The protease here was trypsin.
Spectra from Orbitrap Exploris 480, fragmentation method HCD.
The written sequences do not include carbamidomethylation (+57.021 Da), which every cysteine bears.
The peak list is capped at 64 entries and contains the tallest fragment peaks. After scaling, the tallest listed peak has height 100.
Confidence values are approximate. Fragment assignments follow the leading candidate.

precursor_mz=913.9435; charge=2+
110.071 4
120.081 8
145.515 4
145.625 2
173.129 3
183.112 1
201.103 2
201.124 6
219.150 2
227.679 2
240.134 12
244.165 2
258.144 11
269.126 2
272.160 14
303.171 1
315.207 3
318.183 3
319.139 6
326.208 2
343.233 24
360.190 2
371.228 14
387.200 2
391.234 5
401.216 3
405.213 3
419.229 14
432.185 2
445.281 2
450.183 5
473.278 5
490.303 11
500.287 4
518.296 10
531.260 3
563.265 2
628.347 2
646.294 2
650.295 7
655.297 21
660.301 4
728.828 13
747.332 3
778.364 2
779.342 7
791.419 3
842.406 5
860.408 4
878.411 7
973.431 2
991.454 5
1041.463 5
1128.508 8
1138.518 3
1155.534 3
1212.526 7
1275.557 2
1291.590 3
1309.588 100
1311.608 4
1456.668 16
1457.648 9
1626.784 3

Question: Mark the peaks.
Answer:
  319.139 y2+ +HY
  450.183 y3+ +M
  563.265 y4+ +I
  650.295 y5+ +S
  779.342 y6+ +E
  878.411 y7+ +V
  1041.463 y8+ +Y
  1155.534 y9+ +N
  1212.526 y10+ +G
  1309.588 y11+ +P
  655.297 y11++
  1456.668 y12+ +F
  728.828 y12++
  1626.784 y14+ +GL
  201.124 b2+ +VT
  258.144 b3+ +G
  371.228 b4+ +L
  518.296 b5+ +F
  860.408 y7-H2O+
  1291.590 y11-H2O+
  646.294 y11-H2O++
  183.112 b2-H2O+
  240.134 b3-H2O+
  500.287 b5-H2O+
  173.129 a2+
  343.233 a4+
  490.303 a5+
  269.126 int PGN
  272.160 int TGL
  318.183 int GLF
  419.229 int TGLF
  432.185 int PGNY
  660.301 int PGNYVE
  110.071 immonium H
  120.081 immonium F

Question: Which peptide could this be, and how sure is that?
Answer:
#1 VTGLFPGNYVESIMHY [almost certain, 99%]

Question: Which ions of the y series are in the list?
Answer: y2, y3, y4, y5, y6, y7, y8, y9, y10, y11, y12 and y14.

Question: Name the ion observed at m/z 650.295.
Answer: The peak at m/z 650.295 is y5+: the last 5 residues (SIMHY), charge 1+.